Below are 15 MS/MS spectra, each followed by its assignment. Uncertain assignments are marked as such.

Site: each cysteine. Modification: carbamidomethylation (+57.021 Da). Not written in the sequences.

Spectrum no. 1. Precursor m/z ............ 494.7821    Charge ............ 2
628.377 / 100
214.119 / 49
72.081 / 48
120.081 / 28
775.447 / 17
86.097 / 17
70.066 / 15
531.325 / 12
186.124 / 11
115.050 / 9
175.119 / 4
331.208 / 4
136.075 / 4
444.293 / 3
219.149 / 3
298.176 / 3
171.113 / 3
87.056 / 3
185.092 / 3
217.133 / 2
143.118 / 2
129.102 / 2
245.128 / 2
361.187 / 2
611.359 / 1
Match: no reliable match

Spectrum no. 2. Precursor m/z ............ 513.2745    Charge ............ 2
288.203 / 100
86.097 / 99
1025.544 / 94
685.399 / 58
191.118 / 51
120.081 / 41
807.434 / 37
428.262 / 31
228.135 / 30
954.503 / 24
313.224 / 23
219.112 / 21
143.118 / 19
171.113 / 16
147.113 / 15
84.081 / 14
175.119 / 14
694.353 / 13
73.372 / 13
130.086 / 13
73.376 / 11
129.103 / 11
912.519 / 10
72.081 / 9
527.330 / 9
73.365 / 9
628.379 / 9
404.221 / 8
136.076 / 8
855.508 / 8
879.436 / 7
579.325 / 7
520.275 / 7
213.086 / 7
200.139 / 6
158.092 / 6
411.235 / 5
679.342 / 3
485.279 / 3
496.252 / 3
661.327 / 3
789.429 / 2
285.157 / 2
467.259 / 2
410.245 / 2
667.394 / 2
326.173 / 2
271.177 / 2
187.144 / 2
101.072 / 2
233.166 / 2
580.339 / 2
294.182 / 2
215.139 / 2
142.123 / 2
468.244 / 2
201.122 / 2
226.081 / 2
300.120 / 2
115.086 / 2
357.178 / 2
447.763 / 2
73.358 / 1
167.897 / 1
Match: AFLDRFEK
Reliability: 80%
Also possible: none
Explained peaks: Imm-K-NH3 84.081, Imm-L/I 86.097, Imm-F 120.081, y_1-H2O 129.103, y_1-NH3 130.086, y_1 147.113, a_2 191.118, b_2 219.112, y_6(2+) 404.221, y_4 579.325, y_5 694.353, y_6-H2O 789.429, y_6 807.434, b_7 879.436, y_7 954.503, p 1025.544

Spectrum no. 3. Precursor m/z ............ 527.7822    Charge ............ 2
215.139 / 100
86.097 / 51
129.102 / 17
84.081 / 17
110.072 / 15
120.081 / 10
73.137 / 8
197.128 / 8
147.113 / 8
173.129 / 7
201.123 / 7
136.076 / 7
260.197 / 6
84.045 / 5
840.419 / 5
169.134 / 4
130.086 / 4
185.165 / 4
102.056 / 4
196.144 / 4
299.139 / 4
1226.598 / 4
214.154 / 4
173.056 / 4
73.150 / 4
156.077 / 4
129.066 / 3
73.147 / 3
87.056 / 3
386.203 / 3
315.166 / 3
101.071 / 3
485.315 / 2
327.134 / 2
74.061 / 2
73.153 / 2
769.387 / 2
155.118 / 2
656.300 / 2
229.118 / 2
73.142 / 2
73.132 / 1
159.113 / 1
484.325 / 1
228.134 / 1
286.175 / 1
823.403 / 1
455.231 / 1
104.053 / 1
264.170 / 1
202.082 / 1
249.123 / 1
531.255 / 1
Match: unassigned

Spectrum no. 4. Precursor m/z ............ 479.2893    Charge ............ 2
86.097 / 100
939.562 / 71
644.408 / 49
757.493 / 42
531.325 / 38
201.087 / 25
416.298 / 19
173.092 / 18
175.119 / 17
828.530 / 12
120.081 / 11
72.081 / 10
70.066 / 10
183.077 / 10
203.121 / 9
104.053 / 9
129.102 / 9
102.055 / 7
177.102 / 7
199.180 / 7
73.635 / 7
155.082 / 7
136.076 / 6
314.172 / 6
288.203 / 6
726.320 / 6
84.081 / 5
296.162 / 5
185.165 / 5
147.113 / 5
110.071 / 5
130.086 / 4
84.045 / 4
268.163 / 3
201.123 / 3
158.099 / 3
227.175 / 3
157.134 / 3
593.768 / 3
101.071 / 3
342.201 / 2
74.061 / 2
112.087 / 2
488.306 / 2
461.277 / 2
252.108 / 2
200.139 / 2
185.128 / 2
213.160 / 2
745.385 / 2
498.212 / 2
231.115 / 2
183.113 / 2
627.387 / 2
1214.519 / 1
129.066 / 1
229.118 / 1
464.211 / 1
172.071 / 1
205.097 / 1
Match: EAILDRLK
Reliability: 60%
Also possible: EAILRDLK [15%]
The peaks leave doubt about the order of one residue pair.
Explained peaks under the best match: Imm-E-H2O 84.045, Imm-K-NH3 84.081, Imm-L/I 86.097, a_1 102.055, Imm-R-NH3 112.087, y_1-H2O 129.102, y_1-NH3 130.086, y_1 147.113, int AI-CO 157.134, a_2 173.092, b_2-H2O 183.077, int AI 185.128, int IL-CO 199.180, b_2 201.087, int LD-CO 201.123, int IL 227.175, int LD 229.118, b_3-H2O 296.162, b_3 314.172, int ILD 342.201, y_3 416.298, y_4 531.325, y_5-NH3 627.387, y_5 644.408, y_6 757.493, y_7 828.530

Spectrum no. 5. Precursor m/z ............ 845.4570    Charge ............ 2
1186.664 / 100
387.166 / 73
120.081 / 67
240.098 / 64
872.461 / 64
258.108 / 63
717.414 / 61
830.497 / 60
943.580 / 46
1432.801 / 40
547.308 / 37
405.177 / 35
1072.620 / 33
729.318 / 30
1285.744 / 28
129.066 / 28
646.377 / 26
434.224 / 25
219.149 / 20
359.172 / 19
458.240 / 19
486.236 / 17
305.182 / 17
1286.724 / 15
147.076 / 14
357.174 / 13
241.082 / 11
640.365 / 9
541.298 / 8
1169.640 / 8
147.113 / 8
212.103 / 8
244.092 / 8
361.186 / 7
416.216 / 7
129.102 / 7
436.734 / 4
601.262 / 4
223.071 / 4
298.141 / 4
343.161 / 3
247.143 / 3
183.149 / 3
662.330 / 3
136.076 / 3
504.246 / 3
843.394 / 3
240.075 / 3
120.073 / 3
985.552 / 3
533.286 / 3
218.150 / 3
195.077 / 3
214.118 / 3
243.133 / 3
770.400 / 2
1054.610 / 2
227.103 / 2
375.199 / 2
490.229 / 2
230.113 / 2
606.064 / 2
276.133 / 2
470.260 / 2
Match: no reliable match

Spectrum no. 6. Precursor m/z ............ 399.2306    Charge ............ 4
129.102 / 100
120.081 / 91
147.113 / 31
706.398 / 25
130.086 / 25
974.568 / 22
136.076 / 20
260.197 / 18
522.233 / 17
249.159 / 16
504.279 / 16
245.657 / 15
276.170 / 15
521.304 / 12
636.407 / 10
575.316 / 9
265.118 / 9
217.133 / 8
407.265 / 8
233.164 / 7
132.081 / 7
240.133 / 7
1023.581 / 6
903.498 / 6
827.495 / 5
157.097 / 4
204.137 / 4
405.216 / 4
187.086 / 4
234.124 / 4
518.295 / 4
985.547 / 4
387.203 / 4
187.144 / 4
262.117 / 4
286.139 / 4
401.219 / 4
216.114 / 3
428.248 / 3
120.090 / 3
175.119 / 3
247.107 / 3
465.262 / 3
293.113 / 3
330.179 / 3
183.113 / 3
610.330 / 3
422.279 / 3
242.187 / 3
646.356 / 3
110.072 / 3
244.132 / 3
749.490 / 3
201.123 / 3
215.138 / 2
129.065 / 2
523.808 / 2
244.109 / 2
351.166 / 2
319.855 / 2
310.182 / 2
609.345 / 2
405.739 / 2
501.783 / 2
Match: FKEIQKEVANFLK
Reliability: 99%
Also possible: none
Explained intensity: 59%
Explained peaks: Imm-F 120.081, y_1-H2O 129.102, y_1-NH3 130.086, y_1 147.113, y_3(2+) 204.137, int NF-CO 234.124, y_2-H2O 242.187, y_2 260.197, int NF 262.117, b_2 276.170, b_3-H2O 387.203, b_3 405.216, y_3 407.265, int KEVA 428.248, b_8(2+) 501.783, y_4-NH3 504.279, b_4 518.295, y_4 521.304, y_5-NH3 575.316, b_5 646.356, b_7 903.498, b_8-NH3 985.547

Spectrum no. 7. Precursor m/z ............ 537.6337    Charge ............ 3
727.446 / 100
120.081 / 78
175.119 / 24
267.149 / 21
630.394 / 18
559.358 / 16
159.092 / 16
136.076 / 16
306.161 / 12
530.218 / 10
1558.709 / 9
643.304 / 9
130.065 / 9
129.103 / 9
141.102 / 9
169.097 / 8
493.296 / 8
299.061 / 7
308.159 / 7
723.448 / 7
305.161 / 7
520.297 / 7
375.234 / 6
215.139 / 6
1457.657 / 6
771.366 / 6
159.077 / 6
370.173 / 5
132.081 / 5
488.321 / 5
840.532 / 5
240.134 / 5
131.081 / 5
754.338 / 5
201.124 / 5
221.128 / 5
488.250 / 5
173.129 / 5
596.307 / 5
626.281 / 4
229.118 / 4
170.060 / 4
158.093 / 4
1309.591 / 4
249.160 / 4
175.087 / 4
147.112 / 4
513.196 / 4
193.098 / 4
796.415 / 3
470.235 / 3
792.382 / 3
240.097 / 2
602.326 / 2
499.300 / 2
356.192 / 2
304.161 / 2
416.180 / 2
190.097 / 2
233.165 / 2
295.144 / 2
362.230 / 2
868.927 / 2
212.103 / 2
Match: SAEQNIQLPAALLSR
Reliability: 99%
Also possible: none
Explained intensity: 46%; Source protein: DNA replication licensing factor MCM7 (MCM7, A7SEF9); Residues: 500-514; Organism: Nematostella vectensis
Explained peaks: a_2 131.081, int PA-CO 141.102, y_1-NH3 158.093, b_2 159.077, int PA 169.097, int LS-CO 173.129, y_1 175.119, int LS 201.124, int PAA 240.134, int QNI 356.192, y_3 375.234, b_4 416.180, y_4 488.321, b_5-NH3 513.196, b_5 530.218, y_5 559.358, b_6-NH3 626.281, y_6 630.394, b_6 643.304, y_7 727.446, b_7-NH3 754.338, b_7 771.366, y_8 840.532

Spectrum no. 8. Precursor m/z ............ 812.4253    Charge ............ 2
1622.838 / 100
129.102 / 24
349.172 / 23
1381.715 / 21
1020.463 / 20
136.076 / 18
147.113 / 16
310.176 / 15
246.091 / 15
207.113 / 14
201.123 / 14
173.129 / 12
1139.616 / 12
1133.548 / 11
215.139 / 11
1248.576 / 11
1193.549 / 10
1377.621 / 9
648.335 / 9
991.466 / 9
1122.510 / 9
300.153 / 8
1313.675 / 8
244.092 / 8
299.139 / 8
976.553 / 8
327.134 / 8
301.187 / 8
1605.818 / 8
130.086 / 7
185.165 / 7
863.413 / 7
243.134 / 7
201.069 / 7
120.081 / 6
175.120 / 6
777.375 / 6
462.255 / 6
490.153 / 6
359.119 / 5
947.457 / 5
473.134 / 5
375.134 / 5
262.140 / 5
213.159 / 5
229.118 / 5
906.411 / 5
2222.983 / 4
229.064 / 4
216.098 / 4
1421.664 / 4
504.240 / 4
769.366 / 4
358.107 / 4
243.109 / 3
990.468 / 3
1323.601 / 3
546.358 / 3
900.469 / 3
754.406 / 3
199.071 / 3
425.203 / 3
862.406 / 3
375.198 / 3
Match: LEGGQYGELMSALKK
Reliability: 99%
Also possible: none
Explained intensity: 23%; Source protein: TOG domain-containing protein (NEMVEDRAFT_v1g183698, A7RZB8); Residues: 313-327; Organism: Nematostella vectensis
Explained peaks: y_1-H2O 129.102, y_1-NH3 130.086, Imm-Y 136.076, y_1 147.113, a_2 215.139, b_2 243.134, b_3 300.153, y_5 546.358, b_9 947.457, y_9 976.553, y_10 1139.616, y_13 1381.715

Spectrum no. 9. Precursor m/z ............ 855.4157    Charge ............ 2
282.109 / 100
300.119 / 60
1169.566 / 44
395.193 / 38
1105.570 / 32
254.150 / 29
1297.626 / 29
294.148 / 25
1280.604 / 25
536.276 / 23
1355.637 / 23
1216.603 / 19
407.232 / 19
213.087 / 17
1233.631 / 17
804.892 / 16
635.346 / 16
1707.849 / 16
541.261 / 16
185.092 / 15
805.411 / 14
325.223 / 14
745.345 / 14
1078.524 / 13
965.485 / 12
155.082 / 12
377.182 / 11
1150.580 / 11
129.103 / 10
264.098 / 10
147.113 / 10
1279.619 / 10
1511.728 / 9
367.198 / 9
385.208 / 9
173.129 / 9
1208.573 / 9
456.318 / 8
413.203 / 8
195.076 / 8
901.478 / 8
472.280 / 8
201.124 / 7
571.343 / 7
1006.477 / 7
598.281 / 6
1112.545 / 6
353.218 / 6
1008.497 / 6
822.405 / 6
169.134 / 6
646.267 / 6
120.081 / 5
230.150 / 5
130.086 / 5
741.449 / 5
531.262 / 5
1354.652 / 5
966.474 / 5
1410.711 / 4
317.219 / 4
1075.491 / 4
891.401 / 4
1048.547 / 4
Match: DPSIQGFCGIVEIM(ox)K
Reliability: 99%
Also possible: none
Explained intensity: 69%; Source protein: Vitellogenin (NEMVEDRAFT_v1g205229, A7S177); Residues: 1027-1041; Organism: Nematostella vectensis
Explained peaks: Imm-F 120.081, y_1-H2O 129.103, y_1-NH3 130.086, y_1 147.113, int SI-CO 173.129, a_2 185.092, b_2-H2O 195.076, int SI 201.124, b_2 213.087, y_2-CH4SO 230.150, b_3-H2O 282.109, y_2 294.148, b_3 300.119, a_4 385.208, b_4-H2O 395.193, y_3 407.232, b_4 413.203, y_4-CH4SO 472.280, y_4 536.276, b_5 541.261, y_5-CH4SO 571.343, b_6 598.281, y_5 635.346, y_7-CH4SO 741.449, b_7 745.345, y_8-CH4SO 901.478, y_8 965.485, y_9-CH4SO 1048.547, b_10 1075.491, y_10-CH4SO 1105.570, y_9 1112.545, y_10 1169.566, y_11-CH4SO 1233.631, y_11-H2O 1279.619, y_11-NH3 1280.604, y_11 1297.626, y_12 1410.711

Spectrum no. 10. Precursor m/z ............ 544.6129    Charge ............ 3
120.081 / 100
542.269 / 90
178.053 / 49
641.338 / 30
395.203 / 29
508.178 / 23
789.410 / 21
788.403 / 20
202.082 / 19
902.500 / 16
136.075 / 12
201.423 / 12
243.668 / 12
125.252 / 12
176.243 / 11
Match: SNVIDAMLFVFGYR
Reliability: 90%
Also possible: none
Explained intensity: 66%; Source protein: Structural maintenance of chromosomes protein (NEMVEDRAFT_v1g106520, A7S6N1); Residues: 52-65; Organism: Nematostella vectensis
Explained peaks: Imm-F 120.081, Imm-Y 136.075, b_2 202.082, y_3 395.203, y_4 542.269, y_5 641.338, y_6 788.403

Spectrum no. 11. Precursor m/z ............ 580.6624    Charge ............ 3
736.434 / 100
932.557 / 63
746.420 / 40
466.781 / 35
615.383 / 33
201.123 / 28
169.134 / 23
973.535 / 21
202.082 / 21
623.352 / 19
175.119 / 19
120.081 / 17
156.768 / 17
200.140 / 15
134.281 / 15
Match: SNLEPLLNLMLDIVR
Reliability: 90%
Also possible: none
Explained intensity: 29%; Source protein: Importin-5 (NEMVEDRAFT_v1g235624, A7SKV7); Residues: 237-251; Organism: Nematostella vectensis
Explained peaks: y_1 175.119, b_2 202.082, y_5 615.383, y_6 746.420, y_8 973.535

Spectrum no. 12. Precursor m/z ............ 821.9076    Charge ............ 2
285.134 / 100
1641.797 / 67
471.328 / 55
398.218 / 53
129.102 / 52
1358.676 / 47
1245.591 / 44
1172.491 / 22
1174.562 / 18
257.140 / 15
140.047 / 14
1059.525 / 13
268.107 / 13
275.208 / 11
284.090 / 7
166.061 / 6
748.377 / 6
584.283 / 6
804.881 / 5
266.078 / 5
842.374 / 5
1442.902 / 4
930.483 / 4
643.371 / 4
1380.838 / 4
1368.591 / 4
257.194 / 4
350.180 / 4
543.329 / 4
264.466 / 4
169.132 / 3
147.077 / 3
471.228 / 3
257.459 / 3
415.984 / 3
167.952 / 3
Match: FHLADEEASGDPVKK
Reliability: 99%
Also possible: none
Explained intensity: 74%; Source protein: VOC domain-containing protein (NEMVEDRAFT_v1g179620, A7RM33); Residues: 125-139; Organism: Nematostella vectensis
Explained peaks: y_1-H2O 129.102, a_2 257.140, y_2 275.208, b_2 285.134, b_3 398.218, y_4 471.328, b_5 584.283, y_6 643.371, y_14(2+) 748.377, b_7 842.374, y_9 930.483, y_10 1059.525, b_11 1172.491, y_11 1174.562, y_12 1245.591, y_13 1358.676, b_13 1368.591

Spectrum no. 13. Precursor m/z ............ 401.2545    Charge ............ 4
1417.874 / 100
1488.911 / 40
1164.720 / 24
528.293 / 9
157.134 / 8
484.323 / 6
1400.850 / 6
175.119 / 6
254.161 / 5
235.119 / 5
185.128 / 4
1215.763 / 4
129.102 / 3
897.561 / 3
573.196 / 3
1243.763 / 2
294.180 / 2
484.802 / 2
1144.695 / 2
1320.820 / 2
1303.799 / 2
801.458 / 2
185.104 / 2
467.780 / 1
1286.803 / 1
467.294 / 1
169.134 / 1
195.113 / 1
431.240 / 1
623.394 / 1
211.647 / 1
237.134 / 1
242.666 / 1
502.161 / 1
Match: IAPRPVAGSLRPIVR
Reliability: 99%
Also possible: none
Explained intensity: 83%
Explained peaks: a_2 157.134, y_1 175.119, b_2 185.128, y_4(2+) 242.666, int PR 254.161, y_4-NH3 467.294, y_4 484.323, y_9(2+) 484.802, y_5-NH3 623.394, y_8 897.561, y_11 1164.720, y_12-NH3 1303.799, y_12 1320.820, y_13-NH3 1400.850, y_13 1417.874, y_14 1488.911

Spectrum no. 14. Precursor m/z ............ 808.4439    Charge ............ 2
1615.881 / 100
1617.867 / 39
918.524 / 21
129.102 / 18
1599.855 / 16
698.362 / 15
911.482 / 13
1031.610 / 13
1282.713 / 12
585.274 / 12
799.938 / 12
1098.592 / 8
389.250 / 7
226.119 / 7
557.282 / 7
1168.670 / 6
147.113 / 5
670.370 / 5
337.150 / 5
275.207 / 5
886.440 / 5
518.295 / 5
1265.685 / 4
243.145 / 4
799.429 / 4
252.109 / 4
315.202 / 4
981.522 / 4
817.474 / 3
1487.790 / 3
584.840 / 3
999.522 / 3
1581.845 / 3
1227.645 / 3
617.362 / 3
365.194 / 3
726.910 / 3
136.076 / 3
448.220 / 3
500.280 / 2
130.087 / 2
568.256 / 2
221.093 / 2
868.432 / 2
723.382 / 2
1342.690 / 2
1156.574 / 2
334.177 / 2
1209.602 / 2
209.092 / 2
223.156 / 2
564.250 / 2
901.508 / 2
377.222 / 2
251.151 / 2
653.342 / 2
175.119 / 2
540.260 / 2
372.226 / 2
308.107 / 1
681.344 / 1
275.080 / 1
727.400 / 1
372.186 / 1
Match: YGINHITSLVENKK
Reliability: 99%
Also possible: none
Explained intensity: 74%; Source protein: 60S ribosomal protein L7a (NEMVEDRAFT_v1g236492, A7RN14); Residues: 138-151; Organism: Nematostella vectensis
Explained peaks: y_1-H2O 129.102, y_1-NH3 130.087, Imm-Y 136.076, y_1 147.113, b_2 221.093, int HI-CO 223.156, int NK 243.145, int HI 251.151, int NH 252.109, y_2 275.207, b_3 334.177, int INH 365.194, int ENK 372.186, y_3-NH3 372.226, y_3 389.250, b_4 448.220, y_4-H2O 500.280, y_4 518.295, a_5 557.282, b_5-NH3 568.256, y_10(2+) 584.840, b_5 585.274, y_5 617.362, a_6 670.370, b_6-NH3 681.344, b_6 698.362, y_13(2+) 726.910, p-H2O(2+) 799.429, p-NH3(2+) 799.938, y_7 817.474, b_8-H2O 868.432, b_8 886.440, y_8-NH3 901.508, y_8 918.524, b_9-H2O 981.522, b_9 999.522, y_9 1031.610, b_10 1098.592, y_10 1168.670, b_11 1227.645, y_11-NH3 1265.685, y_11 1282.713, p 1615.881

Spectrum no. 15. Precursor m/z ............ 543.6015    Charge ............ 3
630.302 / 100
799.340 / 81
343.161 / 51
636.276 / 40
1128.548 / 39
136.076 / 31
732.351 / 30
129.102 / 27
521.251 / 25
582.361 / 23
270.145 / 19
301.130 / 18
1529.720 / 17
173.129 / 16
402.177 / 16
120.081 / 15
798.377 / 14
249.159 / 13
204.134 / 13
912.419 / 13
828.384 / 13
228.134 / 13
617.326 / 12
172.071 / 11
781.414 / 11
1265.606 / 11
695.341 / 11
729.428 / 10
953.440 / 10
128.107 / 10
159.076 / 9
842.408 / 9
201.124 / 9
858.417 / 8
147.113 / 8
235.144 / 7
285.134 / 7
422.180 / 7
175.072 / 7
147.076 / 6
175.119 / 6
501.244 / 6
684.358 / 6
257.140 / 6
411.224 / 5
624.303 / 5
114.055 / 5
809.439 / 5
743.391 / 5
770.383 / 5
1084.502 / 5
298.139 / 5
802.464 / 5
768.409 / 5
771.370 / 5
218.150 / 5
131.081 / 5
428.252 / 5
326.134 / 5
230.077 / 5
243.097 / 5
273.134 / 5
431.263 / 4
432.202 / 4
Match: VTYHPEAVDADNLGK
Reliability: 99%
Also possible: none
Explained intensity: 35%; Source protein: Lysine--tRNA ligase (NEMVEDRAFT_v1g228574, A7RR97); Residues: 343-357; Organism: Nematostella vectensis
Explained peaks: y_1-H2O 129.102, Imm-Y 136.076, y_1 147.113, a_2 173.129, b_2 201.124, y_2 204.134, int PEA 298.139, int DNL 343.161, int TYH 402.177, y_4 431.263, b_4 501.244, y_6 617.326, y_12-H2O(2+) 624.303, y_7 732.351, a_7 770.383, b_7 798.377, y_11 1128.548, y_12 1265.606, y_14 1529.720

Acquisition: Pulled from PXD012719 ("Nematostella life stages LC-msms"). This one is from Nematostella vectensis. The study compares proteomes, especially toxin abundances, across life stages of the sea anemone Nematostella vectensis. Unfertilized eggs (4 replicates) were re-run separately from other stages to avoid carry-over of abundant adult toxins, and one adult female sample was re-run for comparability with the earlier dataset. For digestion, trypsin was used. Data were collected on Q Exactive. Multiply charged fragments may be listed at their singly charged m/z, since the data were charge-deconvoluted.